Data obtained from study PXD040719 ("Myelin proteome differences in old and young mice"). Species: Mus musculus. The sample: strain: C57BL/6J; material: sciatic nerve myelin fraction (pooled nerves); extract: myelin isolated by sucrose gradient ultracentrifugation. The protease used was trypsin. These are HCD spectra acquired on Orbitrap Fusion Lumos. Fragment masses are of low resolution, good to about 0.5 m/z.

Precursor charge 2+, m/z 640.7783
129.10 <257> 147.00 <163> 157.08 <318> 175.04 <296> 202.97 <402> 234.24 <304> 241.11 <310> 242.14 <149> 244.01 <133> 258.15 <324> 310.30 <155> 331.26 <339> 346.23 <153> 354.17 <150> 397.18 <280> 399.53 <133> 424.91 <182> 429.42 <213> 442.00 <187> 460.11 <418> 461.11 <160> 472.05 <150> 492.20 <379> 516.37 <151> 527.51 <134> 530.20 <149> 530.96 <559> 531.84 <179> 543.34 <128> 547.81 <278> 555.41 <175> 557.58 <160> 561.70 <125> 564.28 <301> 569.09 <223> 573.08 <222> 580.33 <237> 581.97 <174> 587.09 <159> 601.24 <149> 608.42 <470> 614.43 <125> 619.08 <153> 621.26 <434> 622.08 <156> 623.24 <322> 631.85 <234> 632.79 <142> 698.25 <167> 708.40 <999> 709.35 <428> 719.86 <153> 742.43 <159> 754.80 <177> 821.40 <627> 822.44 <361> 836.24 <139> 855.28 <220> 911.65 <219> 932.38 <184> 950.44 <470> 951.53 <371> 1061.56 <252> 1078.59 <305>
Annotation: 147.00 = y1, 234.24 = y2, 492.20 = y4, 621.26 = y5, 708.40 = y6, 821.40 = y7, 950.44 = y8, 1078.59 = y9, 202.97 = b2, 331.26 = b3, 460.11 = b4, 573.08 = b5, 129.10 = y1-H2O, 932.38 = y8-H2O, 1061.56 = y9-NH3, 175.04 = a2, 631.85 = parent-H2O++, 461.11 = b4 isotope, 622.08 = y5 isotope, 709.35 = y6 isotope, 822.44 = y7 isotope
Likeliest peptide: SDQELSEEESK
Chance of being right: 0.99
Molecular formula: C50H81N13O26
Bonds covered: 8 of 10
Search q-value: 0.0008
Source protein: Sacsin (Sacs, Q9JLC8)
Protein positions: 1345-1355
Order not fixed by the main ion series: S1-D2